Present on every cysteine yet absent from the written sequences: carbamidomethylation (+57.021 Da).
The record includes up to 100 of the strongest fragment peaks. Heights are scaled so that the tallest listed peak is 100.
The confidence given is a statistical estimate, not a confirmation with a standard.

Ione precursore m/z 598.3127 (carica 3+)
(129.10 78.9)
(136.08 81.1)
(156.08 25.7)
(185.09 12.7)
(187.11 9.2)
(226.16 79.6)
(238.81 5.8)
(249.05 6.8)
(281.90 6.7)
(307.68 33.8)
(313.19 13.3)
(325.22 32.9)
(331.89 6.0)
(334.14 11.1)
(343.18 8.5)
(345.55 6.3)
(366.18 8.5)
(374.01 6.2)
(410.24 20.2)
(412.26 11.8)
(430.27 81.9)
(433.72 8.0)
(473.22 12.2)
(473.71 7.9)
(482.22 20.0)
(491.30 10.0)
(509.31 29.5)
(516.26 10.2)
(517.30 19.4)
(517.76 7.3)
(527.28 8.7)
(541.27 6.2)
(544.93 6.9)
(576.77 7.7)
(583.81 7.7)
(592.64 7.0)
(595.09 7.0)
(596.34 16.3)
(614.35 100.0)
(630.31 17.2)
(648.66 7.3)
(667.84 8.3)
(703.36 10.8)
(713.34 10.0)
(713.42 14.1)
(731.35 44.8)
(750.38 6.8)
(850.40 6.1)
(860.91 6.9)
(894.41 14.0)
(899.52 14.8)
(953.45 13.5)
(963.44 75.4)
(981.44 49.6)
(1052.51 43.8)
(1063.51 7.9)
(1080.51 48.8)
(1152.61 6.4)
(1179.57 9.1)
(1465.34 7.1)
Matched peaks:
- imm Y, 136.08
- int(PS), 185.09
- y_2-18, 187.11
- int(PK), 226.16
- y_6^2, 307.68
- int(SPK), 313.19
- int(PKV), 325.22
- b_6^2, 366.18
- int(PSPK), 410.24
- y_4-18, 412.26
- y_4, 430.27
- b_8-18^2, 482.22
- int(PSPKV), 509.31
- b_4, 516.26
- y_5, 517.30
- precursor-17^3, 592.64
- y_6-18, 596.34
- y_6, 614.35
- b_5, 630.31
- a_6, 703.36
- b_6-18, 713.34
- y_7, 713.42
- b_6, 731.35
- b_7, 894.41
- y_9, 899.52
- a_8, 953.45
- b_8-18, 963.44
- b_8, 981.44
- a_9, 1052.51
- b_9, 1080.51
- b_10, 1179.57
First choice: DRIMNTYSVVPSPKVS
Reliability: very strong
Modifications: none | Explained intensity: 76% | Cleavages seen: 9 of 15 | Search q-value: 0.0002 | Precursor neutral mass: 1791.916 Da

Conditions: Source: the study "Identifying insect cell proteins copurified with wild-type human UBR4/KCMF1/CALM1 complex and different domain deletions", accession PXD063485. The sample derives from Trichoplusia ni. Complexes overexpressed in High Five cells, purified by HisTrap and size-exclusion chromatography; in-solution urea denaturation, DTT/IAA, digestion with trypsin, LysC or AspN (semi-specific N-terminal search); Orbitrap Exploris 480. Sample conditions: strain: High Five cells; material: purified recombinant human UBR4/KCMF1/CALM1 complex with copurified insect proteins; extract: HisTrap affinity and size-exclusion purification. Protease used: Asp-N. MS instrument: Orbitrap Exploris 480 | fragmentation: HCD.